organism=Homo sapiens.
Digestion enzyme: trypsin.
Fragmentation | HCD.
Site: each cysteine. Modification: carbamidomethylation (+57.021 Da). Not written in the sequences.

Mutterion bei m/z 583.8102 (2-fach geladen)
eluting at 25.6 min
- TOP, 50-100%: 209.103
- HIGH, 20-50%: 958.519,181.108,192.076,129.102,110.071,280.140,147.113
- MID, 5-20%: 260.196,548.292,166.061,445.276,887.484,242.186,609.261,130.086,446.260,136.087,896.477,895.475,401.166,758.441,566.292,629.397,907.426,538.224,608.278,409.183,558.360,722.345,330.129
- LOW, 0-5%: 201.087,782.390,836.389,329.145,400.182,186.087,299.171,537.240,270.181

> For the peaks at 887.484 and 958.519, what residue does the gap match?
Observed 71.035, residue mass 71.037, matched to alanine (A).

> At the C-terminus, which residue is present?
Lysine, symbol K.

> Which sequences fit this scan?
AHAEQ[Deamidated]AIGQLK - 99%

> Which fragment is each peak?
110.071 imm. H | 129.102 y1-H2O | 130.086 y1-NH3 | 147.113 y1 | 181.108 a2 | 186.087 int(GQ) | 201.087 int(AE) | 209.103 b2 | 242.186 y2-H2O | 260.196 y2 | 280.140 b3 | 299.171 int(IGQ) | 330.129 int(AEQ[Deamidated]) | 401.166 int(AEQ[Deamidated]A) | 409.183 b4 | 445.276 y4 | 538.224 b5 | 548.292 y10^2+ | 558.360 y5 | 609.261 b6 | 629.397 y6 | 722.345 b7 | 758.441 y7 | 887.484 y8 | 907.426 b9 | 958.519 y9

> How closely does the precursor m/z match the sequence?
theoretical_mz=583.8118; error=-2.8 ppm.

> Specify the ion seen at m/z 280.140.
Peak m/z 280.140 -> b3: the first 3 residues (AHA), charge 1+.

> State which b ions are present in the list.
b2, b3, b4, b5, b6, b7 and b9.